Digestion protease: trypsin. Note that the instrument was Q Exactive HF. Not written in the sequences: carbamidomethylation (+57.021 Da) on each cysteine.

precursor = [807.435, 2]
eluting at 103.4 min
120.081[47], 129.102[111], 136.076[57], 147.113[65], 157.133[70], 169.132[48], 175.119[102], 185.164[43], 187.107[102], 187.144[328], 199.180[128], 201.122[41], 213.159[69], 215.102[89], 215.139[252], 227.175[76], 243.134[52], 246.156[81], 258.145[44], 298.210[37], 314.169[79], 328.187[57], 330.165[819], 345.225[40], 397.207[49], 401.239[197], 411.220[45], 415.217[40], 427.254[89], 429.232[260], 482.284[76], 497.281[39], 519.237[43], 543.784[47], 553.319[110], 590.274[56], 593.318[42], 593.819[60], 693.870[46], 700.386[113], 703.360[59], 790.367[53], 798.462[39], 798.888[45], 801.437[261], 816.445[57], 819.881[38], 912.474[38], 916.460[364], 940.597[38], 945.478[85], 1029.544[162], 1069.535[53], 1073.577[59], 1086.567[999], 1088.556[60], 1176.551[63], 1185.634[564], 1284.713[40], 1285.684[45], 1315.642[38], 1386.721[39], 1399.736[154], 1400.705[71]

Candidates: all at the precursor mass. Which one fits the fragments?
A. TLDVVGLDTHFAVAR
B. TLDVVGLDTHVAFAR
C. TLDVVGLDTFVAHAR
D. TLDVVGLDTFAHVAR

D fits best. The number of matched b and y ions is 16 for A, 15 for B, 16 for C and 18 for D.

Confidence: near certain, 99%
Labelled peaks:
y1 175.119
y2 246.156
y3 345.225
y4 482.284
y5 553.319
y6 700.386
y7 801.437
y8 916.460
y9 1029.544
y10 1086.567
y10++ 543.784
y11 1185.634
y11++ 593.318
y12 1284.713
y13 1399.736
b2 215.139
b3 330.165
b4 429.232
y10-NH3 1069.535
b4-H2O 411.220
a2 187.144
a4 401.239
int(DV-CO) 187.107
int(DV) 215.102
int(DVV) 314.169
int(LDV) 328.187
imm(F) 120.081
y11++ iso1 593.819
Likely interfering peptide: LIAELKEILANEEK (2+, m/z 806.96): y1 147.113, b2 227.175, b3 298.210, b4 427.254, y4 519.237, y5 590.274, y6 703.360, y7 816.445, y9 1073.577